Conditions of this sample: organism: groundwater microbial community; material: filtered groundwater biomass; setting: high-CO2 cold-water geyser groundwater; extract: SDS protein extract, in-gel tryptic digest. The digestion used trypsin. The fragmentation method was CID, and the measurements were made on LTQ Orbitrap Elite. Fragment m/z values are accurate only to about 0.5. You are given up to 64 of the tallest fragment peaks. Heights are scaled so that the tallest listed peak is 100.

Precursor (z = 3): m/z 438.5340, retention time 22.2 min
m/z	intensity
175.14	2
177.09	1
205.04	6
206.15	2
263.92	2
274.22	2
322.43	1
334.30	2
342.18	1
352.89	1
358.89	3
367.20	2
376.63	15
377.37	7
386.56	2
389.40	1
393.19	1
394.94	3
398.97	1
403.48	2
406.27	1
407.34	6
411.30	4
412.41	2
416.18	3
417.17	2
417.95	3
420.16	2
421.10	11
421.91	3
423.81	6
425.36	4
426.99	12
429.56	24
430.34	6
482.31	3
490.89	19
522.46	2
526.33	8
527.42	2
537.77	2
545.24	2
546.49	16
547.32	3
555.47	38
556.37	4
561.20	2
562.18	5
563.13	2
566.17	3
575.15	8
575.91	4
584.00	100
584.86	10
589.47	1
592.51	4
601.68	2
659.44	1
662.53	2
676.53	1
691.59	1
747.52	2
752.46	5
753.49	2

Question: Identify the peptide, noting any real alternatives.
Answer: FGENNPEDHVR
Estimated confidence: 99%

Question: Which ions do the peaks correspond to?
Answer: y2 at 274.22, y3 at 411.30, y4 at 526.33, y6 at 752.46, y6++ at 376.63, y8++ at 490.89, y9++ at 555.47, y10++ at 584.00, b2 at 205.04, b5 at 562.18, y9-H2O++ at 546.49, y10-H2O++ or y10-NH3++ at 575.15, y3 13C at 412.41, y4 13C at 527.42, b5 13C at 563.13, y6 13C at 753.49

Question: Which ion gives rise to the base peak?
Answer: The ion y10++ gives the peak at m/z 584.00; it corresponds to the last 10 residues (GENNPEDHVR), charge 2+.

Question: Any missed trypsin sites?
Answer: None.